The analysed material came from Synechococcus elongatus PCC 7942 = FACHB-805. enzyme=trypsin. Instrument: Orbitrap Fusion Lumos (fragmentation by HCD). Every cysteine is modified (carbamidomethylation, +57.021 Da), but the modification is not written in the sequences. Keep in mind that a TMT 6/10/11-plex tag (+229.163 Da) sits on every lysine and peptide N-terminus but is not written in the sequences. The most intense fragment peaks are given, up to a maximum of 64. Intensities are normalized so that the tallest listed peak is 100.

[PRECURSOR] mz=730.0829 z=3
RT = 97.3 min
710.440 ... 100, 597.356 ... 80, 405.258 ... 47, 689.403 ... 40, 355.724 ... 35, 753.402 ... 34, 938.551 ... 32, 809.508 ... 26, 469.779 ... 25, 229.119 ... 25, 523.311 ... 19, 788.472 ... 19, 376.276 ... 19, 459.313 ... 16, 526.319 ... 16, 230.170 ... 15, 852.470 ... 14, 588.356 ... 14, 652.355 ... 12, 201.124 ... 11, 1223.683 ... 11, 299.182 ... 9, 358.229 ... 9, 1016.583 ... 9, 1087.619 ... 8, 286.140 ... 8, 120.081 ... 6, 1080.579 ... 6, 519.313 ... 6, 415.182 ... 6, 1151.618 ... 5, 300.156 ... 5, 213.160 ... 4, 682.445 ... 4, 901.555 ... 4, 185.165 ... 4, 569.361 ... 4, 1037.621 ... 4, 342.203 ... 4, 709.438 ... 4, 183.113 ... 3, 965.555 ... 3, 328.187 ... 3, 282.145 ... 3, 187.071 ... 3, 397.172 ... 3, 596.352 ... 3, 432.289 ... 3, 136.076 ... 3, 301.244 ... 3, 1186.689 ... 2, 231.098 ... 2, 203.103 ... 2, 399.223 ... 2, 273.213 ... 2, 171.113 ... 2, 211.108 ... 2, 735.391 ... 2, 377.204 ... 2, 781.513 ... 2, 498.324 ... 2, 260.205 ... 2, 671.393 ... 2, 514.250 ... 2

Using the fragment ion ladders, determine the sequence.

The precursor m/z of 730.0829 at charge 3+ translates to a neutral mass of 2187.227 Da.

With water plus a proton (19.018) as the starting point, the y ladder from the C-terminus reads:
y1 376.276: +357.258 = K(+229.16)
y2 523.311: +147.035 = M(+15.99)
y3 652.355: +129.044 = E
y4 753.402: +101.047 = T
y5 852.470: +99.068 = V
y6 965.555: +113.085 = L/I
y7 1080.579: +115.024 = D
y8 1151.618: +71.039 = A
Difference between MH+ and the last y ion: 1036.62 = an unread stretch

b ions read from the N-terminal end; the starting point is a proton (1.007):
b(n) 358.229: +357.222 = perhaps Q, or A + G, after taking off the terminal +229.16 (order unknown)
b(n) 526.319: +168.090 = perhaps A + P (order unknown)
b(n) 597.356: +71.037 = A
b(n) 710.440: +113.084 = L/I
b(n) 809.508: +99.068 = V
b(n) 938.551: +129.043 = E
b(n) 1037.621: +99.070 = V
b(n) 1223.683: +186.062 = perhaps W, or A + D, or E + G (order unknown)

The steps fix {357.222}{168.090}ALVEVADLVTEM[Oxidation]K, where a mass stands for residues that they leave open. Mass does not tell L from I, so L stands for either.

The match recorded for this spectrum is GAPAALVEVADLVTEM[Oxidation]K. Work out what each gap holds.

The gap of 357.222 is [TMT6plex]-GA, calculated 357.222.
The gap of 168.090 is PA, calculated 168.090.
Whole peptide: calculated 2187.223 Da, measured 2187.227.

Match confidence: 0.99
Marked peaks: y1 +K at 376.276 | y2 +M[Oxidation] at 523.311 | y3 +E at 652.355 | y4 +T at 753.402 | y4++ at 377.204 | y5 +V at 852.470 | y6 +L at 965.555 | y7 +D at 1080.579 | y8 +A at 1151.618 | b2 +GA at 358.229 | b4 +PA at 526.319 | b5 +A at 597.356 | b6 +L at 710.440 | b7 +V at 809.508 | b8 +E at 938.551 | b9 +V at 1037.621 | b11 +AD at 1223.683 | y2-CH4SO at 459.313 | y3-CH4SO at 588.356 | y4-CH4SO at 689.403 | y4-H2O at 735.391 | y5-CH4SO at 788.472 | y6-CH4SO at 901.555 | y7-CH4SO at 1016.583 | y8-CH4SO at 1087.619 | y9-CH4SO at 1186.689 | a4 at 498.324 | a5 at 569.361 | a6 at 682.445 | a7 at 781.513 | internal VA at 171.113 | internal VT-H2O at 183.113 | internal LV-CO at 185.165 | internal AD at 187.071 | internal VT at 201.124 | internal TE-CO at 203.103 | internal VE-H2O at 211.108 | internal LV at 213.160 | internal VE at 229.119 | internal TE at 231.098 | internal EVA-H2O at 282.145 | internal VAD at 286.140 | internal EVA at 300.156 | internal VEV at 328.187 | internal LVE at 342.203 | internal VEVA at 399.223 | internal EVAD at 415.182 | whole tag at 230.170